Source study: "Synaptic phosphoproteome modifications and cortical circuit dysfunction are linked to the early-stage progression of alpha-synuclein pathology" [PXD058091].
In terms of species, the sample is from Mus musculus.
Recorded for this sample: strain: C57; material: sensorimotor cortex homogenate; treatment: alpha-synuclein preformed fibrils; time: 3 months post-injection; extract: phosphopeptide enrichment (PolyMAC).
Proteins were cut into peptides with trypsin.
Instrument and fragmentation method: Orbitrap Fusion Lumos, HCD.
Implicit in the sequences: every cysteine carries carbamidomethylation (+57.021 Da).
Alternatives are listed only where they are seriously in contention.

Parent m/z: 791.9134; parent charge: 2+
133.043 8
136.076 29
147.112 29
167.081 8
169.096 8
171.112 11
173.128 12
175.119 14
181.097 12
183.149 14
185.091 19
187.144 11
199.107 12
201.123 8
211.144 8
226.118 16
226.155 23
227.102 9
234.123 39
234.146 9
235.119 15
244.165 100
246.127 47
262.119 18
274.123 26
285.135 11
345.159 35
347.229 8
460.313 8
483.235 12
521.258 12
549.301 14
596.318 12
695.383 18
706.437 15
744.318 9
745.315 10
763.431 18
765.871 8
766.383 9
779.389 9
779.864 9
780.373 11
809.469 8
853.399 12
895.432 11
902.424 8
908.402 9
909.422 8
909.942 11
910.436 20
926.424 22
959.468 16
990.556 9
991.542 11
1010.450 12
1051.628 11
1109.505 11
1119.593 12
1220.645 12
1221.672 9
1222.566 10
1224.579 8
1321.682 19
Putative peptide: NFTTEQVTAMLLSK
Certainty: 99%
PTMs: none; Molecular formula: C69H115N17O23S; Intensity explained: 22%; Backbone bonds with an ion: 9 of 13; From protein: Heat shock 70 kDa protein 4 (Hspa4, Q61316); Residues: 111-124
Explained peaks: 147.112 [y1]; 234.123 [a2]; 234.146 [y2]; 262.119 [b2]; 345.159 [b3-H2O]; 347.229 [y3]; 460.313 [y4]; 763.431 [y7]; 990.556 [y9]; 1119.593 [y10]; 1220.645 [y11]; 1321.682 [y12]